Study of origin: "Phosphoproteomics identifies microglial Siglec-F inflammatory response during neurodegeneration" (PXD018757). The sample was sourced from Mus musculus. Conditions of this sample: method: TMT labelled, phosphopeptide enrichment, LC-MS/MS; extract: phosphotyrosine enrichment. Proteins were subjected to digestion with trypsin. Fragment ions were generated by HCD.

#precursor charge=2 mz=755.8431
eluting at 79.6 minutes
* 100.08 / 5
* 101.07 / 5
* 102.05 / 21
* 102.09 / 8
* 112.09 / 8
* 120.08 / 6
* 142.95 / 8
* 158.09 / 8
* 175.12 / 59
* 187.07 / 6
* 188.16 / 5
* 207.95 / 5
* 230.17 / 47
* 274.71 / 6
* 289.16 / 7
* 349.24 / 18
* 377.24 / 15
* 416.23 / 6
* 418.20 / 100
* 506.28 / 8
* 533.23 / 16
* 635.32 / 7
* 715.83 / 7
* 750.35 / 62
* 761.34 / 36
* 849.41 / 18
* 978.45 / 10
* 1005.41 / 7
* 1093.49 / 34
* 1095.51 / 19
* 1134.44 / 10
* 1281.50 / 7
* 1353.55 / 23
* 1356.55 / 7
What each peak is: y1 at 175.12 | y4 at 418.20 | y5 at 533.23 | y7 at 761.34 | y9 at 1005.41 | y10 at 1134.44 | b1 at 377.24 | b2 at 506.28 | b3 at 635.32 | b4 at 750.35 | b5 at 849.41 | b6 at 978.45 | b7 at 1093.49 | y1-17 at 158.09 | a1 at 349.24 | GE internal at 187.07 | imm E at 102.05 | imm R-17 at 112.09 | imm F at 120.08 | tag ion at 230.17
Hits:
  (+229.16)-FEEDVEDGGER [almost certain]
Calculated mass: 1509.6786 Da; Error: -4.6 ppm; Intensity explained: 81%; Backbone bonds with an ion: 8 of 10; Observed mass: 1509.672 Da